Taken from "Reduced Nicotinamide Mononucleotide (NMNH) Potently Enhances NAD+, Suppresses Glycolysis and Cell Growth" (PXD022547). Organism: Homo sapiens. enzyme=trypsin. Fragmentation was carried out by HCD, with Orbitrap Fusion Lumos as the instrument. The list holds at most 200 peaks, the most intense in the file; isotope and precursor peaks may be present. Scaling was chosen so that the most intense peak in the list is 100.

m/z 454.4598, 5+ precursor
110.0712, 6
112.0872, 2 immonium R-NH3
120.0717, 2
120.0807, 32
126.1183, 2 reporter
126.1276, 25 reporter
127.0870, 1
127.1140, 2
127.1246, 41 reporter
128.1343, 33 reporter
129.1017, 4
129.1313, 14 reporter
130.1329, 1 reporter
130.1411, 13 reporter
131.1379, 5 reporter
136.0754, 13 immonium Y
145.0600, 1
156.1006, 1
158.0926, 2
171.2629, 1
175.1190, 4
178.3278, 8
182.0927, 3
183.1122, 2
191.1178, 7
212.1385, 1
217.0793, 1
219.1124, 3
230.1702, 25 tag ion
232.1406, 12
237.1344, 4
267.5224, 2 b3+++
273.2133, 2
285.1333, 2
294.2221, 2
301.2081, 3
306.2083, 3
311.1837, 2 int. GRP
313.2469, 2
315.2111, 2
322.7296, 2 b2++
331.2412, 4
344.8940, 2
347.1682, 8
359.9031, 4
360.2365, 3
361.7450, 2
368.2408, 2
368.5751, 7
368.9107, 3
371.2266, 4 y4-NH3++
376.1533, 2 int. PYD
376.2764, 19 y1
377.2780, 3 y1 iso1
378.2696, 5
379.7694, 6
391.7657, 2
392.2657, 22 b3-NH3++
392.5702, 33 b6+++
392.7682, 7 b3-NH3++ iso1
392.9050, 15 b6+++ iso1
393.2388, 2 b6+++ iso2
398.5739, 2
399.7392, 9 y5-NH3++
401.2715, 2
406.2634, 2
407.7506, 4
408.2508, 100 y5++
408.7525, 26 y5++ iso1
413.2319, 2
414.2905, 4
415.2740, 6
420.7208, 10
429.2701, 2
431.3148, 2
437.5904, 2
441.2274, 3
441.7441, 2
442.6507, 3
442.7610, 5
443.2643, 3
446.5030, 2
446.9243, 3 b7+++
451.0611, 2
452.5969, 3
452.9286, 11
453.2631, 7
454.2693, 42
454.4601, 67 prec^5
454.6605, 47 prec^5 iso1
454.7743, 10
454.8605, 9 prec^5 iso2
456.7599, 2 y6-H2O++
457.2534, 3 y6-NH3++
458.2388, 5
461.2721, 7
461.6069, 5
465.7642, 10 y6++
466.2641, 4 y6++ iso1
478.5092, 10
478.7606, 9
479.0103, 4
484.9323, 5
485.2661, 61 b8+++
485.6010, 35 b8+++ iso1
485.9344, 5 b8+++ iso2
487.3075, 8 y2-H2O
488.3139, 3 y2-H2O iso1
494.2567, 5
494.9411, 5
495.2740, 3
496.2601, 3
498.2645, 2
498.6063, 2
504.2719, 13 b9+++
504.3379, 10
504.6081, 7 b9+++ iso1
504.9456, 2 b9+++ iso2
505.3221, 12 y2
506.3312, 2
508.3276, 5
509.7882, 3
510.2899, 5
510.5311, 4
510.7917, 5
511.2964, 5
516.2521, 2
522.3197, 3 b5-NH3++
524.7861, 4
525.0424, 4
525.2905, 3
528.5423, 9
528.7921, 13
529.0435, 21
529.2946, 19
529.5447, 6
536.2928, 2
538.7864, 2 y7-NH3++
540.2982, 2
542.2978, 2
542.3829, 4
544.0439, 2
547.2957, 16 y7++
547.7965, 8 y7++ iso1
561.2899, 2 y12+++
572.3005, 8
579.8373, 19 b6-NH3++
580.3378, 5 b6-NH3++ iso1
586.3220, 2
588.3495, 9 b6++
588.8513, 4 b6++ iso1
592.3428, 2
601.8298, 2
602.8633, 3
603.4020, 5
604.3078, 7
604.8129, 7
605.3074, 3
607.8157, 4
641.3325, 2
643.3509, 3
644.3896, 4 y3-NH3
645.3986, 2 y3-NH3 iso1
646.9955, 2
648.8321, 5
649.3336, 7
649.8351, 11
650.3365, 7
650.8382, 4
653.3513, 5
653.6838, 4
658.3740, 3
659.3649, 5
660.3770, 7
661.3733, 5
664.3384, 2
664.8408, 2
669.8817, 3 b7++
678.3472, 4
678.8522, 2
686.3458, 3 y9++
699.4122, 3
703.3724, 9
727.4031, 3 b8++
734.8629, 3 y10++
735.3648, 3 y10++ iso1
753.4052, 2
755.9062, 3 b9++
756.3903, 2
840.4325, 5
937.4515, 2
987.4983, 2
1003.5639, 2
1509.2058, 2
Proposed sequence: [TMT6plex]-K[TMT6plex]GRPYDYN[Deamidated]GPREK[TMT6plex]
Confidence in the match: almost certain, 99%
Modified residues: a TMT 6/10/11-plex tag on the N-terminus, a TMT 6/10/11-plex tag on K1, deamidation on N8 and a TMT 6/10/11-plex tag on K13 | Elemental formula: C93[13C]12H165N24[15N]3O28 | Mass error: -0.2 ppm | Matched intensity: 56% | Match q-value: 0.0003 | Protein match: Protein disulfide-isomerase A4 (PDIA4, P13667) | Position in protein: 260-272 | Organism: Homo sapiens | Observed mass: 2267.263 Da | Stretches of unproven order: Y5-D6, P10-R11